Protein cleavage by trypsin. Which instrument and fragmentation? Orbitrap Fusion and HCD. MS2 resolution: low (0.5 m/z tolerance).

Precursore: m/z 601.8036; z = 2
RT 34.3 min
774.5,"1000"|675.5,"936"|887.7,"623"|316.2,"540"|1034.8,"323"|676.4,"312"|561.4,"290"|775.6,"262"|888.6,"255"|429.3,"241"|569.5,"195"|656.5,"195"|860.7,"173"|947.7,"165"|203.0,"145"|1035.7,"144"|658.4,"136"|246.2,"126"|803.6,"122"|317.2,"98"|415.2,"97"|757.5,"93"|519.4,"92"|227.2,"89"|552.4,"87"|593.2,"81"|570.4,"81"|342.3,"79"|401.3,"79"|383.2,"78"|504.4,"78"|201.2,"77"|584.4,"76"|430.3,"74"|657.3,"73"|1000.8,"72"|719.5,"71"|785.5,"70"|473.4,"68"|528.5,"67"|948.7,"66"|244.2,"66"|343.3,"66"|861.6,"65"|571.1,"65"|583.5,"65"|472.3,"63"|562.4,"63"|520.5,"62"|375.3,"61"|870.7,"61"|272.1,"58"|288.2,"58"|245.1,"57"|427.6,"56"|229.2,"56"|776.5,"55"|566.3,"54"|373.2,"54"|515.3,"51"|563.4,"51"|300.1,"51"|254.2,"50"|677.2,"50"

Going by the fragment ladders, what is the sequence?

Precursor m/z = 601.8036, charge = 2+, neutral mass = 1201.593 Da.

The y series is read from the C-terminus and starts from water plus a proton (19.018):
y2 246.2: +227.2 = tentatively A + R, or K/Q + V, or L/I + N, order unknown
y3 375.3: +129.1 = E
y4 504.4: +129.1 = E
y5 561.4: +57.0 = G
y6 675.5: +114.1 = N
y7 774.5: +99.0 = V
y8 887.7: +113.2 = L/I
From the end of the y ladder to the whole peptide (MH+): 314.9 = tentatively E + W, order unknown

b fragments, read from the N-terminus, starting with one proton (1.007):
b2 203.0: +202.0 = tentatively A + M, or C + V, or D + S, or T + T, order unknown
b3 316.2: +113.2 = L/I
b4 429.3: +113.1 = L/I
b5 528.5: +99.2 = V

So far the sequence reads [202.0]LLVNGEE[227.2], with masses in place of the unread parts. Leu and Ile weigh the same, so both are written L.

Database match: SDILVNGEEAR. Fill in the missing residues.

202.0: SD, 202.059 by calculation
227.2: AR, 227.138 by calculation
Peptide mass: 1201.594 Da (calculated).

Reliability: 99%
Annotated peaks: 246.2 [y2], 375.3 [y3], 504.4 [y4], 561.4 [y5], 675.5 [y6], 774.5 [y7], 887.7 [y8], 203.0 [b2], 316.2 [b3], 429.3 [b4], 528.5 [b5], 229.2 [y2-NH3], 658.4 [y6-NH3], 757.5 [y7-NH3], 288.2 [a3], 401.3 [a4], 593.2 [prec-H2O^2], 430.3 [b4 iso1], 562.4 [y5 iso1], 676.4 [y6 iso1], 775.6 [y7 iso1], 888.6 [y8 iso1]